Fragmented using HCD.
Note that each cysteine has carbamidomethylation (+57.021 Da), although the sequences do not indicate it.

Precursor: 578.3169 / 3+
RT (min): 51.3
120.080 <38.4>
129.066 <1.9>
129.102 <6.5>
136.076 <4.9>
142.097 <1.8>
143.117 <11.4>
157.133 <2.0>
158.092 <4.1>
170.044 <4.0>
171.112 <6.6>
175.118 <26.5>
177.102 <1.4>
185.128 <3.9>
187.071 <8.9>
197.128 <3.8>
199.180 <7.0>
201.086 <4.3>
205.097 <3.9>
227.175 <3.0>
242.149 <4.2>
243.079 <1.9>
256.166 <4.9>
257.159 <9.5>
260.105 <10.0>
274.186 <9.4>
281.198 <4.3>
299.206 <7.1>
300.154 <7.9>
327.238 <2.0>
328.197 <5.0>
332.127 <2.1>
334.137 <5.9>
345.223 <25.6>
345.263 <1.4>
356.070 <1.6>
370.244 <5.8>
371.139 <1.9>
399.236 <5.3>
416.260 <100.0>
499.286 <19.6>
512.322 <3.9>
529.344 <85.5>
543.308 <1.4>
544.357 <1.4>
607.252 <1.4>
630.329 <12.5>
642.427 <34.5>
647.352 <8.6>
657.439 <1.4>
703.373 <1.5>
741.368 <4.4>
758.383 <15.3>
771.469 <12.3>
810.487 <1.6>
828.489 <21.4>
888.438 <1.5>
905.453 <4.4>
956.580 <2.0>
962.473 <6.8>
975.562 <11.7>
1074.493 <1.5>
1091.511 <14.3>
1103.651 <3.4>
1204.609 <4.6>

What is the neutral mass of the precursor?
Neutral mass = 3 × (m/z − 1.00728) = 1731.929 Da.

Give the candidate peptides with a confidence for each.
KAVAEMQFGELLAAVR - 0.99

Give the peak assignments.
[(120.080, "imm. F"), (143.117, "int AV-CO"), (157.133, "int LA-CO"), (158.092, "y1-NH3"), (171.112, "int AV"), (175.118, "y1"), (177.102, "int FG-CO"), (185.128, "int LA"), (187.071, "int GE"), (199.180, "int LL-CO"), (201.086, "int AE"), (205.097, "int FG"), (227.175, "int LL"), (242.149, "int AVA"), (256.166, "int LAA"), (257.159, "y2-NH3"), (260.105, "int MQ"), (274.186, "y2"), (281.198, "b3-H2O"), (299.206, "b3"), (300.154, "int VAE"), (328.197, "y3-NH3"), (332.127, "int AEM"), (334.137, "int FGE"), (345.223, "y3"), (370.244, "b4"), (399.236, "y4-NH3"), (416.260, "y4"), (499.286, "b5"), (512.322, "y5-NH3"), (529.344, "y5"), (543.308, "y10-H2O 2+"), (630.329, "b6"), (642.427, "y6"), (758.383, "b7"), (771.469, "y7"), (810.487, "y8-H2O"), (828.489, "y8"), (905.453, "b8"), (962.473, "b9"), (975.562, "y9"), (1074.493, "b10-NH3"), (1091.511, "b10")]